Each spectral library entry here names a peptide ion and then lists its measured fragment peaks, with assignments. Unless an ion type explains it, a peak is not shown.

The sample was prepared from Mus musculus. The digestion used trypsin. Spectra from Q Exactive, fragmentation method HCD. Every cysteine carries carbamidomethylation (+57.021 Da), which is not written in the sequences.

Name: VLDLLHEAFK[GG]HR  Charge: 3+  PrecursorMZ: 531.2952
110.071 : 45 immonium H
120.081 : 15 immonium F
175.119 : 24 y1
185.165 : 99 a2
199.180 : 3 int. LL-CO
201.123 : 13 int. LD-CO
213.160 : 21 b2
223.155 : 2 int. LH-CO
227.174 : 1 int. LL
229.118 : 22 int. LD
239.114 : 3 int. HE-CO
249.098 : 2 int. HE-H2O
251.150 : 12 int. LH
267.108 : 13 int. HE
312.177 : 14 y2
328.187 : 12 b3
342.202 : 12 int. LDL
364.232 : 2 int. LLH
479.260 : 10 int. DLLH
519.765 : 87 y7 2+
554.315 : 13 y3
576.308 : 30 y8 2+
632.846 : 21 y9 2+
681.352 : 6 y10-H2O 2+
690.362 : 100 y10 2+
701.384 : 20 y4
737.900 : 2 y11-H2O 2+
746.903 : 59 y11 2+
772.421 : 44 y5
883.455 : 3 y6-H2O
901.464 : 57 y6
1038.523 : 34 y7
1151.606 : 3 y8
Match confidence: 99%